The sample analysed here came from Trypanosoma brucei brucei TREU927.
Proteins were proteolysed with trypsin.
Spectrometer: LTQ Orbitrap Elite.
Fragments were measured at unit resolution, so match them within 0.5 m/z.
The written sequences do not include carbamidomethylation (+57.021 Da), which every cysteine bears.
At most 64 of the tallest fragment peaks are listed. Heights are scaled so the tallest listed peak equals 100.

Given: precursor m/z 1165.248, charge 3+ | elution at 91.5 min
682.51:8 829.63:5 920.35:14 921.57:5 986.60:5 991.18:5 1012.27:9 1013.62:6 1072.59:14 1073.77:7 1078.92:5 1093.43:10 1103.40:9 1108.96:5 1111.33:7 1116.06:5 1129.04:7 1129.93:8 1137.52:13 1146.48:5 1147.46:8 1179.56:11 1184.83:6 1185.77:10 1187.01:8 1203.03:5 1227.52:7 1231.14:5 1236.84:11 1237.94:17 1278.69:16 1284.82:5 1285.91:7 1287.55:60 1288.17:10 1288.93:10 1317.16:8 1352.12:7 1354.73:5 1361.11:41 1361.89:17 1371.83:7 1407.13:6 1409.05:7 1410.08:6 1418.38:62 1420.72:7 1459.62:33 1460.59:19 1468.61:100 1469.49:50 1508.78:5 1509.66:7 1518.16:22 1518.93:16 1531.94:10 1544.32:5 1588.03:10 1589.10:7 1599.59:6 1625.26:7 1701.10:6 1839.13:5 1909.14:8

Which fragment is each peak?
y6 = 682.51; y7 = 829.63; y9 = 1072.59; y10 = 1185.77; y11 = 1284.82; y12 = 1371.83; y14 = 1588.03; y15 = 1701.10; y17 = 1909.14; y19(2+) = 1093.43; y21(2+) = 1179.56; y22(2+) = 1236.84; y23(2+) = 1287.55; y24(2+) = 1361.11; y26(2+) = 1468.61; y27(2+) = 1518.16; b10 = 1137.52; b27(2+) = 1531.94; y12-NH3 = 1354.73; y27-H2O(2+) = 1508.78; y9 M+1 = 1073.77; y14 M+1 = 1589.10

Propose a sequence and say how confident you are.
1) LGECVTNFTDTAYIAHLESSVINEFHLALTK: near certain

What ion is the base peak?
The ion y26(2+) gives the peak at m/z 1468.61; it corresponds to the last 26 residues (TNFTDTAYIAHLESSVINEFHLALTK), charge 2+.

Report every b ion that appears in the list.
b10 and b27.

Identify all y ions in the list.
y6, y7, y9, y10, y11, y12, y14, y15, y17, y19, y21, y22, y23, y24, y26 and y27.

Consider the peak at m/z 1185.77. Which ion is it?
m/z 1185.77, ion y10, the last 10 residues (INEFHLALTK), charge 1+.